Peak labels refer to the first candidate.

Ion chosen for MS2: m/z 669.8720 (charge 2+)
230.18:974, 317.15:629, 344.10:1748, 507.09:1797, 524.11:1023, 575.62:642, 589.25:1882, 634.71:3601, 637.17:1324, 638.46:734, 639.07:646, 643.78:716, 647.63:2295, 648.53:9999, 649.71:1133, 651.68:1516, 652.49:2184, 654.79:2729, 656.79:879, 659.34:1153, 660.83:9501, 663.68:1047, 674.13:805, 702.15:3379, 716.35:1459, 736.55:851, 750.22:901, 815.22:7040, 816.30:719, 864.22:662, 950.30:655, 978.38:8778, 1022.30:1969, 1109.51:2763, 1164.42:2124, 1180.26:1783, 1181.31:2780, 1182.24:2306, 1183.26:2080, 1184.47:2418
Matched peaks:
- 524.11: y3
- 637.17: y4
- 750.22: y5
- 864.22: y6
- 1022.30: y8
- 317.15: b1
- 589.25: b4
- 702.15: b5
- 815.22: b6
- 978.38: b7
- 1164.42: b8
- 344.10: y2-NH3
- 507.09: y3-NH3
- 950.30: a7
- 660.83: parent-H2O^2+
- 816.30: b6 isotope
Likeliest peptide: (+229.16)-SGTNILYWR
Conf.: 0.99
Other possibilities: none
Chemical formula: C59[13C]4H96N15[15N]O16
Precursor mass error: -0.0 ppm
Explained intensity: 48%
Protein: Endosome/lysosome-associated apoptosis and autophagy regulator family member 2 (Elapor2, Q3UZV7)
Residues: 251-259

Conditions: Biological source: Mus musculus. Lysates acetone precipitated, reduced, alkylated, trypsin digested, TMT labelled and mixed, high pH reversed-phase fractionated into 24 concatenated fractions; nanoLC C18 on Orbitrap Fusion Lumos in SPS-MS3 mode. Proteins were subjected to digestion with trypsin. The method of fragmentation was CID. Fragments were measured at unit resolution, so match them within 0.5 m/z.